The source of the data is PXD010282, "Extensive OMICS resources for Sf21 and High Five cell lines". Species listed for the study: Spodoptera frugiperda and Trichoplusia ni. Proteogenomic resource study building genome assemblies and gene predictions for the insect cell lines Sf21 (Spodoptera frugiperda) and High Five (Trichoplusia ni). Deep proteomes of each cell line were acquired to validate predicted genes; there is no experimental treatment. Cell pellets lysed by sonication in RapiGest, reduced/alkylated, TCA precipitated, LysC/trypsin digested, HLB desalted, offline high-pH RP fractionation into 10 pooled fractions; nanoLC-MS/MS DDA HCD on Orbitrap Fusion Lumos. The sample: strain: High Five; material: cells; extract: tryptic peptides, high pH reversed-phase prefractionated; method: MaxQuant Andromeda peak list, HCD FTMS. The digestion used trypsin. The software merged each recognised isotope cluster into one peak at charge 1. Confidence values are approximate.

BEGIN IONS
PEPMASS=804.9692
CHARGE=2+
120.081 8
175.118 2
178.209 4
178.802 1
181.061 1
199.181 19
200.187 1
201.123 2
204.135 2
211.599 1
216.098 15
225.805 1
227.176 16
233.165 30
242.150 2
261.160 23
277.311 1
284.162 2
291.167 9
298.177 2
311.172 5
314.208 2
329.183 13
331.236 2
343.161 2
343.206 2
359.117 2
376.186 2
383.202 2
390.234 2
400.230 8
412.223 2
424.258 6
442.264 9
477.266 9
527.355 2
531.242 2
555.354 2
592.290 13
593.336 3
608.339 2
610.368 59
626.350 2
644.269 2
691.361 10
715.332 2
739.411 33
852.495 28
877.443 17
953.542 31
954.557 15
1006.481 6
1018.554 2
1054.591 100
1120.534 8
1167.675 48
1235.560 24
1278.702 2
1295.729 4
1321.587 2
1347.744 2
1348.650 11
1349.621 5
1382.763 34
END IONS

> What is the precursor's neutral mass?
With 1.00728 as the proton mass, (m/z − 1.00728) × 2 = 1607.924 Da.

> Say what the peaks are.
175.118: y1 | 199.181: a2 | 201.123: int. LS | 216.098: int. SQ | 227.176: b2 | 242.150: int. QL | 311.172: int. LSQ-H2O | 314.208: b3 | 329.183: int. LSQ | 343.206: y3 | 383.202: y4-NH3 | 400.230: y4 | 424.258: b4-H2O | 442.264: b4 | 527.355: a5 | 555.354: b5 | 593.336: y6-NH3 | 610.368: y6 | 739.411: y7 | 852.495: y8 | 953.542: y9 | 1054.591: y10 | 1167.675: y11 | 1278.702: y12-NH3 | 1295.729: y12 | 1382.763: y13

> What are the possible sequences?
LLSQLTTLEPLGPAR - very strong